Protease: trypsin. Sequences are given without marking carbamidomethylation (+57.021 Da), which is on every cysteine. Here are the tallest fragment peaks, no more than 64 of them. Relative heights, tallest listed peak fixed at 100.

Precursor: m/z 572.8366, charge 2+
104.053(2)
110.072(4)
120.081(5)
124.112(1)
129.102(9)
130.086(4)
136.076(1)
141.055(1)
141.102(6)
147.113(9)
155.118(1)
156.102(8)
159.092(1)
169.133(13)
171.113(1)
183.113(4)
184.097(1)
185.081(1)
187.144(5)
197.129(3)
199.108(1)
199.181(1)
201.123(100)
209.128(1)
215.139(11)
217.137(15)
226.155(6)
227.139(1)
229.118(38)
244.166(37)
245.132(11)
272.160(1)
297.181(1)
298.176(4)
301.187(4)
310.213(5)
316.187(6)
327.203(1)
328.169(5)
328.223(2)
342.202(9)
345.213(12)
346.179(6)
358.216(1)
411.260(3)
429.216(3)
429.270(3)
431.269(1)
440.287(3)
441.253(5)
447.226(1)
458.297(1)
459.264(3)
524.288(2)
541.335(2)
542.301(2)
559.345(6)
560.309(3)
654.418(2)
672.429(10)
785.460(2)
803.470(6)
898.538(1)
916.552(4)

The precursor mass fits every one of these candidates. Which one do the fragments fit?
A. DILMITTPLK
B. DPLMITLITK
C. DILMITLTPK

C = DILMITLTPK. b and y ions matched to peaks: 8 for A, 1 for B and 10 for C.

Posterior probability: 0.99
Fragment matches:
| m/z | ion |
|---|---|
| 104.053 | immonium M |
| 129.102 | y1-H2O |
| 130.086 | y1-NH3 |
| 147.113 | y1 |
| 171.113 | internal TP-CO |
| 187.144 | internal IT-CO |
| 197.129 | internal IT-H2O |
| 199.108 | internal TP |
| 201.123 | a2 |
| 215.139 | internal IT |
| 217.137 | internal LM-CO |
| 226.155 | y2-H2O |
| 227.139 | y2-NH3 |
| 229.118 | b2 |
| 244.166 | y2 |
| 245.132 | internal LM |
| 298.176 | internal TLT-H2O |
| 310.213 | internal ITL-H2O |
| 316.187 | internal TLT |
| 327.203 | y3-H2O |
| 328.169 | internal MIT-H2O |
| 328.223 | internal ITL |
| 342.202 | b3 |
| 345.213 | y3 |
| 346.179 | internal MIT |
| 358.216 | internal ILM |
| 429.270 | internal ITLT |
| 440.287 | y4-H2O |
| 458.297 | y4 |
| 459.264 | internal LMIT |
| 541.335 | y5-H2O |
| 559.345 | y5 |
| 654.418 | y6-H2O |
| 672.429 | y6 |
| 785.460 | y7-H2O |
| 803.470 | y7 |
| 898.538 | y8-H2O |
| 916.552 | y8 |